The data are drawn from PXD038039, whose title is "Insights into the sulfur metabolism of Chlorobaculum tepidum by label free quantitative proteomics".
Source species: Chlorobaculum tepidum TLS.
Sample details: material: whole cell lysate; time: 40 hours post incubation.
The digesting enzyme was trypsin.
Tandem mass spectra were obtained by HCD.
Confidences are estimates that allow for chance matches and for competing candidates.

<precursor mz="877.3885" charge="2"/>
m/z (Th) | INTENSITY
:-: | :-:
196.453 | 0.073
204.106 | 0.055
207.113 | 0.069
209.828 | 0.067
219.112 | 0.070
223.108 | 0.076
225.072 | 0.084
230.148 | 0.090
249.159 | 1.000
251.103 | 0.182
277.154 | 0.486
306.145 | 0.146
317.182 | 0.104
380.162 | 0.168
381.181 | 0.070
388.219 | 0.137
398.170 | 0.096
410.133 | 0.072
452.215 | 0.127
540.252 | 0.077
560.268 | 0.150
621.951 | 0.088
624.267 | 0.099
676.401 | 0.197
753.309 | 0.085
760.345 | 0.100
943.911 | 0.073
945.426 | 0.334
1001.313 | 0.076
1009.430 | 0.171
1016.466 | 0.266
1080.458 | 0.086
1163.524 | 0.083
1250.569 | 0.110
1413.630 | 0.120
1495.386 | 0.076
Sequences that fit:
1. YIYSFAGGAAEGDASM[Oxidation]K, strong, 90%
Chemical formula: C77H112N18O27S
Theoretical neutral mass: 1752.7665 Da
Precursor mass error: -2.3 ppm
Explained intensity: 74%
Bond coverage: 7 of 16
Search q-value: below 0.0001
Source protein: Pyruvate, phosphate dikinase (ppd, Q8KBV0)
Taxon: Chlorobaculum tepidum
Precursor neutral mass: 1752.762 Da
Order taken from the database: Y1-I2, Y3-F5, G7-A10, G12-D13, S15-K17
Interpreted peaks: a2 249.159, b2 277.154, y11-CH4SO 945.426, y12-CH4SO 1016.466, y11 1009.430, YSF-H2O internal 380.162, y6-CH4SO 560.268, SFA internal 306.145, y4-CH4SO 388.219, y4 452.215, y15-CH4SO 1413.630, y14-CH4SO 1250.569, y3-CH4SO 317.182, y8-CH4SO 760.345, y6 624.267, YSF internal 398.170, y2-CH4SO 230.148, y12 1080.458, y7 753.309, y3 381.181